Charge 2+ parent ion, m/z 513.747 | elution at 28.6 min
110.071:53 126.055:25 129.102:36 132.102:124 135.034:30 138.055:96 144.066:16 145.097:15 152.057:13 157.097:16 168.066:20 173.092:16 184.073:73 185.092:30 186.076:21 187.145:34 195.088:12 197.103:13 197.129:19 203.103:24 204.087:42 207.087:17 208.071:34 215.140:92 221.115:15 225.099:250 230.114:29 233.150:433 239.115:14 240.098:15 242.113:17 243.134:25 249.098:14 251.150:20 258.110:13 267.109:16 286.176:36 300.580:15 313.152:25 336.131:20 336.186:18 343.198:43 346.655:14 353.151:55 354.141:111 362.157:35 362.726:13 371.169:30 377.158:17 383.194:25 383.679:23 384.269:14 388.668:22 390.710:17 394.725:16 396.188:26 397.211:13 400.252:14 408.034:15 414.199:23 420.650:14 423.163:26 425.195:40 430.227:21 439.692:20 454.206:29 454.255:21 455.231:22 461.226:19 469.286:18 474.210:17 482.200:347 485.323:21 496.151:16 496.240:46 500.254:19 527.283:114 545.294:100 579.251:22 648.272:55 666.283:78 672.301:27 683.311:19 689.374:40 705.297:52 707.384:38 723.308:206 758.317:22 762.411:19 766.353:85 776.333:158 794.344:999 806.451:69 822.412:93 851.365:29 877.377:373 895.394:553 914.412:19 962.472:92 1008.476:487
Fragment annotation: 132.102 is y1 +L; 233.150 is y2 +T; 545.294 is y6; 225.099 is b2 +SH; 354.141 is b3 +E; 482.200 is b4 +Q; 579.251 is b5 +P; 666.283 is b6 +S; 723.308 is b7 +G; 362.157 is b7++; 794.344 is b8 +A; 895.394 is b9 +T; 215.140 is y2-H2O; 286.176 is y3-H2O; 343.198 is y4-H2O; 430.227 is y5-H2O; 527.283 is y6-H2O; 461.226 is y9-H2O++; 207.087 is b2-H2O; 336.131 is b3-H2O; 648.272 is b6-H2O; 705.297 is b7-H2O; 353.151 is b7-H2O++; 776.333 is b8-H2O; 388.668 is b8-H2O++; 877.377 is b9-H2O; 197.103 is a2; 454.206 is a4; 766.353 is a8; 145.097 is int AT-CO; 157.097 is int PS-CO; 173.092 is int AT; 185.092 is int PS; 230.114 is int GAT; 239.115 is int HE-CO; 240.098 is int EQ-H2O; 242.113 is int PSG; 249.098 is int HE-H2O; 258.110 is int EQ; 267.109 is int HE; 313.152 is int QPS; 414.199 is int PSGAT; 110.071 is immonium H
Candidate peptides: {"SHEQPSGATL": 0.99}
Elemental formula: C42H67N13O17; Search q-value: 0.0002; Protein: Protein MTSS 2 (MTSS2, Q765P7); Taxon: Homo sapiens; Observed mass: 1025.479 Da

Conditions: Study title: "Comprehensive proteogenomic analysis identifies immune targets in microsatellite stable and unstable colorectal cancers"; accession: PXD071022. The sample was taken from Homo sapiens. Recorded for this sample: material: primary tumor tissue (colon); clinical group: colorectal adenocarcinoma; extract: HLA class I peptides (W6/32 immunoprecipitation). No protease was used to prepare these peptides. Mass spectrometer: Orbitrap Ascend.